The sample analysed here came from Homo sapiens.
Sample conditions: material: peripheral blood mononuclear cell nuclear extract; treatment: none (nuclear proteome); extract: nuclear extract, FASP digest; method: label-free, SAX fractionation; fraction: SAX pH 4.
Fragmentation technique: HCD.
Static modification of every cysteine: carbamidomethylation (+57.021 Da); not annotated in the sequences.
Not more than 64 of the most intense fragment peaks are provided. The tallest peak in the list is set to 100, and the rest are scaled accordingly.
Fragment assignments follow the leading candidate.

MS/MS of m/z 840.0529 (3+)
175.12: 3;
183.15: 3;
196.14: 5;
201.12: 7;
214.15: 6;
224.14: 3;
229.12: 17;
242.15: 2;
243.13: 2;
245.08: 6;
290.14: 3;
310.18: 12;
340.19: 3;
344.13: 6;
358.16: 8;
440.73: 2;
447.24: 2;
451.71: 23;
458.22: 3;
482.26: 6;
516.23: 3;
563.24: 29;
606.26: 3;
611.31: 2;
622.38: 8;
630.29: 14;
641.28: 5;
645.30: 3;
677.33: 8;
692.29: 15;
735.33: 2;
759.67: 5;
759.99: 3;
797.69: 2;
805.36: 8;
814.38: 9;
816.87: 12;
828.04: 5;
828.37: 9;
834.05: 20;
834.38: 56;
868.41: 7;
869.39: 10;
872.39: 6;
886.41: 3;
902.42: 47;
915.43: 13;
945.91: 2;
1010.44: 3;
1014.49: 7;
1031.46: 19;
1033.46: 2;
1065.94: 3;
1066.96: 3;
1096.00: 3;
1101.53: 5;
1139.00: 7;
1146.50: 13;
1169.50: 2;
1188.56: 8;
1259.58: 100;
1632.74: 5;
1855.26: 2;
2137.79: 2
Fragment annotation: precursor^2 at 1259.58, precursor-NH3^3 at 834.38, precursor-H2O^3 at 834.05, y7 at 915.43, y2 at 310.18, y14^2 at 816.87, b7-NH3 at 869.39, y6 at 814.38, y5 at 677.33, y10 at 1188.56, y8 at 1014.49, y19^2 at 1139.00, b7-H2O at 868.41, b4-NH3 at 482.26, y15-H2O^2 at 872.39, a2 at 214.15, int PMD at 344.13, y9 at 1101.53, y14 at 1632.74, y19^3 at 759.67, y17^2 at 1010.44, y11^2 at 645.30, y7^2 at 458.22, y18-H2O^2 at 1065.94, int KEEE at 516.23, b2-H2O at 224.14, b7 at 886.41, b10-H2O^2 at 606.26, b19-H2O^2 at 1096.00, b5-NH3 at 611.31, b2 at 242.15, y16^2 at 945.91, y3 at 447.24
Peptide: QLKEEEEPMDTSSVTHTEHYK
Confidence: firm
Modified residues: none | Precursor error: +1.6 ppm | Intensity explained: 55% | Bonds covered: 13 of 20 | Protein: Heterogeneous nuclear ribonucleoprotein R (HNRNPR, O43390) | Residues: 11-31 | Taxon: Homo sapiens | Measured neutral mass: 2517.137 Da | Order taken from the database: Q1-L2, K3-E4, P8-D10, T17-E18, Y20-K21